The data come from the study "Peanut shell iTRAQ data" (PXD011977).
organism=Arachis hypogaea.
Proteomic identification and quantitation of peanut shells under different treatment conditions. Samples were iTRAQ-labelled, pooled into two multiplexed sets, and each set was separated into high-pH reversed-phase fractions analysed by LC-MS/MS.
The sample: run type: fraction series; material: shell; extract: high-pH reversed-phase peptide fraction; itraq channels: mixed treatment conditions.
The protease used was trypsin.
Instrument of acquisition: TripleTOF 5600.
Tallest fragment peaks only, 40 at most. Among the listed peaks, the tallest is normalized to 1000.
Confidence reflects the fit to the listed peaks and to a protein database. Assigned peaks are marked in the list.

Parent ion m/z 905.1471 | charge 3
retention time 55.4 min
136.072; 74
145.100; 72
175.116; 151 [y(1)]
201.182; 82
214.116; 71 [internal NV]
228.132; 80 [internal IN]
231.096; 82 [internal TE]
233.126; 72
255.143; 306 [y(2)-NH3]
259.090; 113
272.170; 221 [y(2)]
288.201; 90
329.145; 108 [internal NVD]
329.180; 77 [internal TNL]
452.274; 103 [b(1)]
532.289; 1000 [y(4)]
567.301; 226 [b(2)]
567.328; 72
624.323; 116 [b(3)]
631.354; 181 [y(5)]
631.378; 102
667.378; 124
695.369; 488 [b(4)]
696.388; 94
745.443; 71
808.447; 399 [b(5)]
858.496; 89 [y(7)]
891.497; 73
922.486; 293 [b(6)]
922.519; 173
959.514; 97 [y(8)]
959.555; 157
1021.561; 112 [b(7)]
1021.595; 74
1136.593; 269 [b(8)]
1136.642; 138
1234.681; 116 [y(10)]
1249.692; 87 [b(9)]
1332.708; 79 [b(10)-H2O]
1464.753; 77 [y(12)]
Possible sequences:
1. [+304.2054]-FDGAINVDITEFQTNLVPYPR	0.99
Modified residues: an iTRAQ 8-plex tag on the N-terminus
Bond coverage: 16 of 20
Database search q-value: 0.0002
Observed mass: 2712.419 Da
Order not fixed by the main ion series: T10-E11, F12-Q13, N15-L16, P18-Y19